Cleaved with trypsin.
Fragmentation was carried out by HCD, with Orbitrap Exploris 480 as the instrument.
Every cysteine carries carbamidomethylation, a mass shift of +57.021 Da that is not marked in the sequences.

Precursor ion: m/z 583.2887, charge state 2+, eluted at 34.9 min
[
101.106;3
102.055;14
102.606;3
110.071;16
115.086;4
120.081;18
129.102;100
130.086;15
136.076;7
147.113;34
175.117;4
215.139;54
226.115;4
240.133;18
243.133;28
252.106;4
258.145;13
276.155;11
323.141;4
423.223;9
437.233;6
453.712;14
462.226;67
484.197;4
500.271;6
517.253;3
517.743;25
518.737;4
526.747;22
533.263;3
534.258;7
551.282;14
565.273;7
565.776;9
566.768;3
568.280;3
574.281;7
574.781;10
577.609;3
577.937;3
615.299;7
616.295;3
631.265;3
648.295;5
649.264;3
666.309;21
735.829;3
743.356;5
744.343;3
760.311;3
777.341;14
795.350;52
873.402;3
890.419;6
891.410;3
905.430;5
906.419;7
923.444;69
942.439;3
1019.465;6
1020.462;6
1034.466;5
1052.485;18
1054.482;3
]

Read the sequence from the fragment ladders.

Precursor m/z = 583.2887, charge = 2+, neutral mass = 1164.563 Da.

y ladder, read from the C-terminal end, beginning with water plus a proton (19.018):
y1 147.113: +128.095 = K
y2 276.155: +129.042 = E
y3 423.223: +147.068 = F
y4 551.282: +128.059 = Q
y5 666.309: +115.027 = D
y6 795.350: +129.041 = E
y7 923.444: +128.094 = K
y8 1052.485: +129.041 = E
From the last y ion to the whole peptide (MH+): 113.09 = L/I

For the b series, read from the N-terminus and start from a proton (1.007):
b2 243.133: +242.126 = possibly E + L/I, or K + N
b4 500.271: +257.138 = possibly E + K, or R + T
b5 615.299: +115.028 = D
b6 743.356: +128.057 = Q
b7 890.419: +147.063 = F
b8 1019.465: +129.046 = E
Gap from the last b ion to MH+ - H2O: 128.09 = K

This spectrum was matched to LEKEDQFEK, which has a computed mass of 1164.566 Da. Caveat: nothing in these steps tells L from I.

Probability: 0.99
Peak assignments:
ion	m/z
y1	147.113
y2	276.155
y3	423.223
y4	551.282
y5	666.309
y6	795.350
y7	923.444
y7²⁺	462.226
y8	1052.485
y8²⁺	526.747
b2	243.133
b4	500.271
b5	615.299
b6	743.356
b7	890.419
b8	1019.465
y1-H2O	129.102
y1-NH3	130.086
y2-H2O	258.145
y4-NH3	534.258
y5-H2O	648.295
y6-H2O	777.341
y7-H2O	905.430
y7-NH3	906.419
y7-NH3²⁺	453.712
y8-H2O²⁺	517.743
b7-NH3	873.402
a2	215.139
precursor-H2O²⁺	574.281
precursor-NH3²⁺	574.781
K immonium	101.106
E immonium	102.055
F immonium	120.081
b8 M+1	1020.462